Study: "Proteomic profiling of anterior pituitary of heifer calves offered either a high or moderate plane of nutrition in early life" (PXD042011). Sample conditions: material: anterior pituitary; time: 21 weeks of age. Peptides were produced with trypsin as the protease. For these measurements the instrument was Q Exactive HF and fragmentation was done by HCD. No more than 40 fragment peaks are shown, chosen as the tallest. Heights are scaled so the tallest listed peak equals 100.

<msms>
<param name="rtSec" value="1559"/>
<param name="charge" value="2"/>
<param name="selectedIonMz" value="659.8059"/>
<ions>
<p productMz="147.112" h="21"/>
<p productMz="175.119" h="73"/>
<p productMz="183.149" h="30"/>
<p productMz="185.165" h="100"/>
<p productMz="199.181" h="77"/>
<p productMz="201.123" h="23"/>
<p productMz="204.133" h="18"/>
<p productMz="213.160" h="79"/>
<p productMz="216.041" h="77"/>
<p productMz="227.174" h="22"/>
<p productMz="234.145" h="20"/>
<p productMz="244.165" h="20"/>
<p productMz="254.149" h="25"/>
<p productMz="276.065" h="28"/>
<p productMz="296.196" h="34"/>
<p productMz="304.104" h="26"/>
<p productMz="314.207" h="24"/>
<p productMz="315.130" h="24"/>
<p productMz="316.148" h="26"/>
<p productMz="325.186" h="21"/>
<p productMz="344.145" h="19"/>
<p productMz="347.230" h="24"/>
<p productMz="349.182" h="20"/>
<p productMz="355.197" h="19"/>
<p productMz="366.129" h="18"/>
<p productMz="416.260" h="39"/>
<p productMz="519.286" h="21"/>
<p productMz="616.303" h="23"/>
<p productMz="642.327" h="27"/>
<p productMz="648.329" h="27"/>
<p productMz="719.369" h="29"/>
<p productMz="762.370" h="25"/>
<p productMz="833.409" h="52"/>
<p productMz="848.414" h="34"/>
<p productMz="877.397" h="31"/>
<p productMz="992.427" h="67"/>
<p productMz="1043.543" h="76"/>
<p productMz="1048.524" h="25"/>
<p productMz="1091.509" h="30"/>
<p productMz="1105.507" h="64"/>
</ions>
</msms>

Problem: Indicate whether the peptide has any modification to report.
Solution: Yes. To be listed: carbamidomethylation on C2.

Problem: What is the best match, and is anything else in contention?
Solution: DC[+57.0215]PLNAEAVSSR (prob. 99%)

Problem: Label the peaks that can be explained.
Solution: 175.119 (y1); 349.182 (y3); 519.286 (y5); 648.329 (y6); 719.369 (y7); 833.409 (y8); 1043.543 (y10); 276.065 (b2); 315.130 (int NAE); 325.186 (int PLN)